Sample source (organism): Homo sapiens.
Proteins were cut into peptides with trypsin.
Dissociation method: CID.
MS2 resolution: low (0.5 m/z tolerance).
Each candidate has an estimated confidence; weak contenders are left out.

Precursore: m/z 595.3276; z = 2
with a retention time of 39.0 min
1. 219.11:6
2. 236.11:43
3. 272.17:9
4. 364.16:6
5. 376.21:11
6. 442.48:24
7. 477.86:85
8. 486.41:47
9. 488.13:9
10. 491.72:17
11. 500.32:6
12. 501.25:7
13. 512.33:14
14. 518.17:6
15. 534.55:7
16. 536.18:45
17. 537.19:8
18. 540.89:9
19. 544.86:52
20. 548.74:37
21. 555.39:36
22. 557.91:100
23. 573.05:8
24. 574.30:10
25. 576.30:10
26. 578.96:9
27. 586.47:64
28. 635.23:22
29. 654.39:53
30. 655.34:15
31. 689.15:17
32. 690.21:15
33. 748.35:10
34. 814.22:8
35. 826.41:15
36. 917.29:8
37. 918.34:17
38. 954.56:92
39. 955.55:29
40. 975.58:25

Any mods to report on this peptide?
Yes, this peptide carries a TMT 6/10/11-plex tag on the N-terminus and carbamidomethylation on C9.

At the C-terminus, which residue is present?
Glycine [G].

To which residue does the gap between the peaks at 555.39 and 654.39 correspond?
A gap of 99.00 fits valine (V), residue mass 99.07.

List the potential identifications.
[+229.1629]-LVIVGDGAC[+57.0215]G [firm]

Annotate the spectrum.
* 236.11 = y2+
* 364.16 = y4+
* 536.18 = y6+
* 635.23 = y7+
* 748.35 = y8+
* 555.39 = b3+
* 654.39 = b4+
* 826.41 = b6+
* 954.56 = b8+
* 219.11 = y2-NH3+
* 518.17 = y6-H2O+
* 586.47 = p-H2O++
* 537.19 = y6+ isotope
* 655.34 = b4+ isotope
* 955.55 = b8+ isotope

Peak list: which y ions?
y2, y4, y6, y7 and y8.

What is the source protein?
Transforming protein RhoA (RHOA, P61586), residues 8 to 17 (other genes whose proteins hold it: 1).

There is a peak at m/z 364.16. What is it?
m/z: 364.16 | Ion: y4+ | Description: the last 4 residues (GACG), charge 1+

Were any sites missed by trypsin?
Zero missed sites.